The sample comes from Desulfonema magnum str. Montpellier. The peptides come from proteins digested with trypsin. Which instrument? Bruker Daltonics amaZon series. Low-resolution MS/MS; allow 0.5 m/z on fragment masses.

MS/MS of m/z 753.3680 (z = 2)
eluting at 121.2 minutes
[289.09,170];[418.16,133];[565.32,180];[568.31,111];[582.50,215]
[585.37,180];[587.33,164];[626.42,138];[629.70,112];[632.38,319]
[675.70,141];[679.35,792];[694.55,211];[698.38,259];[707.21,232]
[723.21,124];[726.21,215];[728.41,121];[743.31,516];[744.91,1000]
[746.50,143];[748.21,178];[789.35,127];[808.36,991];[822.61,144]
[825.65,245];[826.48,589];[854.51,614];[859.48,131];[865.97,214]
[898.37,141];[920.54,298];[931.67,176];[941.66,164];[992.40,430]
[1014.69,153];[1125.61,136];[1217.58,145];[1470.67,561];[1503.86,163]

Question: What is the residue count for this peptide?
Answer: Its length is 13 residues.

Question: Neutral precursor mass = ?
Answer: Taking the proton mass 1.00728 off the m/z and then multiplying by 2 gives 1504.721 Da.

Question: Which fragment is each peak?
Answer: y2 +NR = 289.09; y3 +E = 418.16; y4 +F = 565.32; y5 +N = 679.35; y6 +E = 808.36; y8 +AI = 992.40; y11++ +VTA = 632.38; b6 = 585.37; b7 +I = 698.38; b9 +EN = 941.66; b11 +FE = 1217.58

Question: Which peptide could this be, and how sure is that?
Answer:
#1 ELVTAAIENFENR (0.99)

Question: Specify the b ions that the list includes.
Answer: b6, b7, b9 and b11.

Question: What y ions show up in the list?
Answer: y2, y3, y4, y5, y6, y8 and y11.

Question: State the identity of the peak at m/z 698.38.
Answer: m/z 698.38 is due to b7, that is, the first 7 residues (ELVTAAI), charge 1+.